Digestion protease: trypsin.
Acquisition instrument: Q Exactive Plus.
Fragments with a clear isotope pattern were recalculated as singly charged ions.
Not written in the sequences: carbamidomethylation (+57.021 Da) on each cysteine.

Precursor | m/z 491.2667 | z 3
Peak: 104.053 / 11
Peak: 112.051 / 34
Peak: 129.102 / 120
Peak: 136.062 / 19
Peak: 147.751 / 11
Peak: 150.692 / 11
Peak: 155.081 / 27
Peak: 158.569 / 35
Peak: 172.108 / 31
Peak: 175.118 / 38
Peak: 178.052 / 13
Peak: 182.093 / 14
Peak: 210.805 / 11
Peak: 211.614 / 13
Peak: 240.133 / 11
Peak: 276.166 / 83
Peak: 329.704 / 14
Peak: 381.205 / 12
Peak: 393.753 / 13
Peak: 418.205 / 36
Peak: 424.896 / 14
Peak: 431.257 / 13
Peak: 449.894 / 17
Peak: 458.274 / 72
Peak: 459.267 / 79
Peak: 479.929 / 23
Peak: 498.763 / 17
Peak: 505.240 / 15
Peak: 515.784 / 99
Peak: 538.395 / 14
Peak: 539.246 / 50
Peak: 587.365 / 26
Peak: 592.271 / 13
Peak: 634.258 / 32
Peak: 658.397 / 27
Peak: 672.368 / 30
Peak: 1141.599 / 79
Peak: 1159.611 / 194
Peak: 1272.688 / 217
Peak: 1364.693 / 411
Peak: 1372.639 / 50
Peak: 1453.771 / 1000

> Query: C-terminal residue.
Arginine, R.

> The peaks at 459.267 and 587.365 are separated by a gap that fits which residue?
gap=128.098; residue=lysine (K); residue mass=128.095

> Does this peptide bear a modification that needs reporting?
No.

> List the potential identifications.
QALEDEKAKLNGR
How sure: 99%

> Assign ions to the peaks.
172.108 = a2 | 175.118 = y1 | 182.093 = b2-H2O | 329.704 = y6++ | 393.753 = y7++ | 458.274 = y8++ | 459.267 = y4 | 515.784 = y9++ | 539.246 = b5-H2O | 587.365 = y5 | 658.397 = y6 | 672.368 = y12++ | 1141.599 = y10-H2O | 1159.611 = y10 | 1272.688 = y11

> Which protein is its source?
Tyrosine-protein kinase wzc (wzc, Q8X7L9), residues 349 to 361.

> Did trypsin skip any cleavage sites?
2, C-terminal to K7 and K9.

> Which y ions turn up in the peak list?
y1, y4, y5, y6, y7, y8, y9, y10, y11 and y12.